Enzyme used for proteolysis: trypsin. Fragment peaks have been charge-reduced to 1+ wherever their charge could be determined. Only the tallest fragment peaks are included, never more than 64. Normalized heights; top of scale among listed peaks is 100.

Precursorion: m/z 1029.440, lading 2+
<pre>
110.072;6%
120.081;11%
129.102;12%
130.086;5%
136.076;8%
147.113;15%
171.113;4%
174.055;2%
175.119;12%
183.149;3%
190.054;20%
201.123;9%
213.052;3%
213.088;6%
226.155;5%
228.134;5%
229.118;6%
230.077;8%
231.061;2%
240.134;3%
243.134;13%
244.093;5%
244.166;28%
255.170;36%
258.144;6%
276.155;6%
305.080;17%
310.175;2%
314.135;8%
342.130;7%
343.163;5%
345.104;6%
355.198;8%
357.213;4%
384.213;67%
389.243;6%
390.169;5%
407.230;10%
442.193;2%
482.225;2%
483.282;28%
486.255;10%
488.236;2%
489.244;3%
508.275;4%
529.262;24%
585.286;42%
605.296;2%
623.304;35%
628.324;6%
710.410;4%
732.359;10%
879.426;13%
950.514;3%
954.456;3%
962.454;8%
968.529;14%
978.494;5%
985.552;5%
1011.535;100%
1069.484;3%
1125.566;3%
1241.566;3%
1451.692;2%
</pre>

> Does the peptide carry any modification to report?
Yes (oxidation on M8).

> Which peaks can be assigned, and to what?
m/z 147.113: y1 +K
m/z 244.166: y2 +P
m/z 488.236: y4 +DE
m/z 585.286: y5 +P
m/z 732.359: y6 +F
m/z 879.426: y7 +F
m/z 978.494: y8 +V
m/z 1125.566: y9 +F
m/z 230.077: b2 +ND
m/z 345.104: b3 +D
m/z 129.102: y1-H2O
m/z 130.086: y1-NH3
m/z 226.155: y2-H2O
m/z 355.198: y3-H2O
m/z 1451.692: y12-CH4SO
m/z 213.052: b2-NH3
m/z 314.135: internal-DPT
m/z 342.130: internal-PDE
m/z 442.193: internal-PTDQ
m/z 120.081: immonium F

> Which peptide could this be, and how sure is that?
NDDPTDQM(ox)FVFFPDEPK
Probability: 98%

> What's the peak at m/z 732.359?
The peak at m/z 732.359 is y6: the last 6 residues (FPDEPK), charge 1+.

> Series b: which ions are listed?
b2 and b3.